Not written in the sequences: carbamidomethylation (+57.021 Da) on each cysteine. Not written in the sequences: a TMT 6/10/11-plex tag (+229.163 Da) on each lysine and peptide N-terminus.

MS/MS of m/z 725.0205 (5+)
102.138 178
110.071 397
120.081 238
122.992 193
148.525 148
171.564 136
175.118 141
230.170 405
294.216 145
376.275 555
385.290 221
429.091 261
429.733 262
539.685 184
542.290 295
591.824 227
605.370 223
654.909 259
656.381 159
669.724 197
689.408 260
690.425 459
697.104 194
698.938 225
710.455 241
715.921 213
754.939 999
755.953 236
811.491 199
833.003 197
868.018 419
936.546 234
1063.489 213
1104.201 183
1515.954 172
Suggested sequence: KPLPEADVAEIQHAEDFLIKPESK (confidence 90%)
Molecular formula: C154[13C]16H274N34[15N]4O47
Calculated monoisotopic mass: 3620.0637 Da
Intensity explained: 54%
Bond coverage: 11 of 23
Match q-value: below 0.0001
Source protein: H/ACA ribonucleoprotein complex subunit DKC1 (Dkc1, P40615)
Species: Rattus norvegicus
Observed mass: 3620.066 Da
Order not fixed by the main ion series: P2-D7, A14-D16, F17-K20, P21-S23
Peak assignments: 376.275 = y1, 689.408 = y4, 710.455 = y8(2+), 868.018 = y11(2+), 936.546 = y12(2+), 294.216 = b1(2+), 605.370 = b7(2+), 654.909 = b8(2+), 690.425 = b9(2+), 754.939 = b10(2+), 811.491 = b11(2+), 110.071 = imm. H, 120.081 = imm. F, 230.170 = cleaved tag

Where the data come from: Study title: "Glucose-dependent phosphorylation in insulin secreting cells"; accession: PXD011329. Sample species: Rattus norvegicus. The proteins underwent trypsin digestion. MS instrument: LTQ Orbitrap Elite.